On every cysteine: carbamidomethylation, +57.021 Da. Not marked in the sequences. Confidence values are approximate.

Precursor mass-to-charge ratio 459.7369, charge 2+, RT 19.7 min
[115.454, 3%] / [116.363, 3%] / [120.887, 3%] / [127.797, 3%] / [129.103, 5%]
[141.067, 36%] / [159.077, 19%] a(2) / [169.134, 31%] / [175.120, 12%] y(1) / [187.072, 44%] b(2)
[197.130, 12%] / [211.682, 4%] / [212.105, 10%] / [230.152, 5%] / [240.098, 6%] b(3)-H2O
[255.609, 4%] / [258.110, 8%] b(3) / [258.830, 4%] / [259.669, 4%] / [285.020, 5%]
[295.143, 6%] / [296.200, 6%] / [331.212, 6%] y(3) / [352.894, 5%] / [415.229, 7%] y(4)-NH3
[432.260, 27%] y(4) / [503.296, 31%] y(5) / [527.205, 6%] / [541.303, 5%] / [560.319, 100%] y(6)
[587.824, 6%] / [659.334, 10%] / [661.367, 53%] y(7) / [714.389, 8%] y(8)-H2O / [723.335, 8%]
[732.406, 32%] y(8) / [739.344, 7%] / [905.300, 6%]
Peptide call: ADATGATGVR - very high, 99%
Elemental formula: C36H63N13O15 | Calculated monoisotopic mass: 917.4567 Da | Error: +2.8 ppm | Bonds covered: 7 of 9 | Protein: Kinesin-like protein KIF16B (KIF16B, Q96L93) | Protein's organism: Homo sapiens | Measured neutral mass: 917.459 Da

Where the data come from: The sample material stems from Homo sapiens. Proteins were cut into peptides with trypsin. Tandem mass spectra were obtained by HCD.